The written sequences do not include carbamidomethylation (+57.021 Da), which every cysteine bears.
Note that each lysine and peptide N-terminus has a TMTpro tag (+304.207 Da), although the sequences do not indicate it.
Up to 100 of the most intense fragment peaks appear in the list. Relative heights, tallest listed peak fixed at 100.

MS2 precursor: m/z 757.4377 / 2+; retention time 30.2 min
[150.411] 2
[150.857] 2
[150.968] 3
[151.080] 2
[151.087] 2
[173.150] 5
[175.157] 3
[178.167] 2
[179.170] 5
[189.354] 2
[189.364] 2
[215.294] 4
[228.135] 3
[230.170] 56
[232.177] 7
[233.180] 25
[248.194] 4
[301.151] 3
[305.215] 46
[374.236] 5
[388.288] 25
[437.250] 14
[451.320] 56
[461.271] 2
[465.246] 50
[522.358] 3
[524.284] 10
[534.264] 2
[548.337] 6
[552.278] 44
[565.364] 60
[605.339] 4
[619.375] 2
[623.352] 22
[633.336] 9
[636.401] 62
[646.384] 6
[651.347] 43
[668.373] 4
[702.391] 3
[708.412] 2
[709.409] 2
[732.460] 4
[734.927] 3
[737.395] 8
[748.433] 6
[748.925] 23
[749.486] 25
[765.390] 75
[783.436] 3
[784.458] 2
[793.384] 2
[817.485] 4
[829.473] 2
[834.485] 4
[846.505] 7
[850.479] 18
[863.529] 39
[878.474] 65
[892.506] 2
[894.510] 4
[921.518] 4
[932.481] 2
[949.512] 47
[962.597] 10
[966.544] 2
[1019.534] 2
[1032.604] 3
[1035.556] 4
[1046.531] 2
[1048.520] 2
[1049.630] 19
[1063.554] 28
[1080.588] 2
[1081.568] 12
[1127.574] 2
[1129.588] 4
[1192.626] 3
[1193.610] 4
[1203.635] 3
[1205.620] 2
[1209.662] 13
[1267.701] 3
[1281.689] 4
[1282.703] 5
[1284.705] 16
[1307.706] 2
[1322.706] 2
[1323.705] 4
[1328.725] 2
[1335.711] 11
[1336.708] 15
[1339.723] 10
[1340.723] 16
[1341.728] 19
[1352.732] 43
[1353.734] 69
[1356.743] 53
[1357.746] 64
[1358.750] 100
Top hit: CSVNLANK (firm, 99%)
Elemental formula: C52[13C]14H114N14[15N]4O19S
Error: +1.9 ppm
Intensity explained: 54%
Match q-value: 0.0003
Residues the ladder does not order: none
Ion assignments: y1 451.320 | y2 565.364 | y3 636.401 | y4 749.486 | y5 863.529 | y6 962.597 | y7 1049.630 | b1 465.246 | b2 552.278 | b3 651.347 | b4 765.390 | b5 878.474 | b6 949.512 | b7 1063.554 | y2-17 548.337 | y3-17 619.375 | y4-17 732.460 | y5-17 846.505 | y7-17 1032.604 | b2-18 534.264 | b3-18 633.336 | b6-17 932.481 | b7-17 1046.531 | a1 437.250 | a2 524.284 | a3 623.352 | a4 737.395 | a5 850.479 | a6 921.518 | a7 1035.556 | parent-18^2 748.433 | parent-17^2 748.925 | NL internal 228.135 | SVN internal 301.151 | whole tag 305.215

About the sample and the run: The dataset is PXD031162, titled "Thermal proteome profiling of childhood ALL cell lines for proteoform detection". Organism(s): Homo sapiens. Sample conditions: material: cells; health: childhood B cell precursor acute lymphoblastic leukemia; extract: soluble protein after heat treatment; fraction: 57. The digesting enzyme was trypsin. Data were collected with HCD fragmentation on Q Exactive HF.